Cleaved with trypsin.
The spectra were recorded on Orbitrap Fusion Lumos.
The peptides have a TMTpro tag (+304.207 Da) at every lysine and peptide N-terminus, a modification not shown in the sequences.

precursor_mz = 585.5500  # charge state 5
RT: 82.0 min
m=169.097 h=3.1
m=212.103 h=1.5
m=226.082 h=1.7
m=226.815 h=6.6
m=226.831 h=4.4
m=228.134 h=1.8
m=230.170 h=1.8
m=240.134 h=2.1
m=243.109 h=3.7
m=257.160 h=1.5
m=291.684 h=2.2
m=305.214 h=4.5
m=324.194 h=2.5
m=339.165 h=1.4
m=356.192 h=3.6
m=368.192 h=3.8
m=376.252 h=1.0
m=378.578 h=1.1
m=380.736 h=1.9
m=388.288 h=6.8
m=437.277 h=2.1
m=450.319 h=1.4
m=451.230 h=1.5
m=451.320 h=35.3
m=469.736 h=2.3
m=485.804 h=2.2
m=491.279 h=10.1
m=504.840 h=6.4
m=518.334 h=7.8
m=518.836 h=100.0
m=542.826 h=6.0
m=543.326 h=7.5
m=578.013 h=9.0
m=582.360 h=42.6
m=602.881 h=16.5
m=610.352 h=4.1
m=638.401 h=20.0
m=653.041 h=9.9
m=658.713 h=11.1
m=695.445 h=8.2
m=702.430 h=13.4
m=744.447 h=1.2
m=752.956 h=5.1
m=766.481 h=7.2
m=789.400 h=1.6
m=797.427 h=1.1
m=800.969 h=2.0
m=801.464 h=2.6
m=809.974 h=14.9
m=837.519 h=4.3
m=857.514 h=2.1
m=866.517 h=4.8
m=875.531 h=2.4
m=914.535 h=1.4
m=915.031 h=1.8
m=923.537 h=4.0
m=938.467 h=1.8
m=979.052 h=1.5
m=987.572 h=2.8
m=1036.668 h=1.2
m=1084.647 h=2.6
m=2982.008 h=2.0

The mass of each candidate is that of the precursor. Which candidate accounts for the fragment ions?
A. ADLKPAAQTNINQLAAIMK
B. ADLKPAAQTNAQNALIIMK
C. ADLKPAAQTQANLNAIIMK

Which one? A, ADLKPAAQTNINQLAAIMK. How many b and y ions does each candidate match? 18 for A, 13 for B and 12 for C.

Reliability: 99%
Fragment annotation:
- 451.320: y1
- 582.360: y2
- 291.684: y2 2+
- 695.445: y3
- 766.481: y4
- 837.519: y5
- 376.252: b1
- 491.279: b2
- 1036.668: b4
- 518.836: b4 2+
- 602.881: b6 2+
- 638.401: b7 2+
- 702.430: b8 2+
- 752.956: b9 2+
- 809.974: b10 2+
- 866.517: b11 2+
- 923.537: b12 2+
- 987.572: b13 2+
- 744.447: b9-NH3 2+
- 800.969: b10-H2O 2+
- 801.464: b10-NH3 2+
- 857.514: b11-H2O 2+
- 914.535: b12-H2O 2+
- 915.031: b12-NH3 2+
- 979.052: b13-NH3 2+
- 169.097: internal PA
- 228.134: internal NI
- 240.134: internal PAA
- 243.109: internal NQ
- 356.192: internal INQ
- 368.192: internal PAAQ
- 305.214: intact tag